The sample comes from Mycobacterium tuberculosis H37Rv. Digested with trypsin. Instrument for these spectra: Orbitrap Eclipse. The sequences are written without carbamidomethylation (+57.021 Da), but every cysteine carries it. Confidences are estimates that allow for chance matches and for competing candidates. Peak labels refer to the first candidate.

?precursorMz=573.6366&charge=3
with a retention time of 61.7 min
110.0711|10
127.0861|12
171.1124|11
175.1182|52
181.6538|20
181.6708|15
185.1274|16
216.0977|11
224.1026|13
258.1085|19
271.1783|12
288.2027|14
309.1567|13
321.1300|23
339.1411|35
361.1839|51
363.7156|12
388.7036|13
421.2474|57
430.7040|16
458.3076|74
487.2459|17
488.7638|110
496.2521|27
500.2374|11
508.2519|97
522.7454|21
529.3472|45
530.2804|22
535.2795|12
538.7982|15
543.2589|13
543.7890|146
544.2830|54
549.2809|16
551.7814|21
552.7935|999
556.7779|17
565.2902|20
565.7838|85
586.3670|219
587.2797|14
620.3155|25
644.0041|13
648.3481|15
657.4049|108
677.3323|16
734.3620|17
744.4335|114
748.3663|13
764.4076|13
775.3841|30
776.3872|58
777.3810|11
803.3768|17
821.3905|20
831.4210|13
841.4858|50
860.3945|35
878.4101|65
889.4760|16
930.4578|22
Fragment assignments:
H immonium 110.0711
y1 175.1182
int. SAG 216.0977
y2-NH3 271.1783
y2 288.2027
b3-H2O 321.1300
b3 339.1411
y8-H2O++ 363.7156
y9++ 421.2474
b10-H2O++ 430.7040
y4 458.3076
b12-H2O++ 522.7454
y5 529.3472
b5 549.2809
y6 586.3670
b6 620.3155
y7 657.4049
b7 677.3323
b8 734.3620
y8 744.4335
b9-H2O 803.3768
b9 821.3905
y9 841.4858
b10-H2O 860.3945
b10 878.4101
Likeliest peptide: SNHPLAGGSGPSAGAGLLR 99%
Mods: none | Formula: C72H119N25O24 | Mass error: +1.2 ppm | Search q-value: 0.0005 | Protein: PPE family immunomodulator PPE68 (PPE68, P9WHW9) | Species: Mycobacterium tuberculosis | Precursor neutral mass: 1717.888 Da | Residues the ladder does not order: S1-H3, P4-L5, G16-L17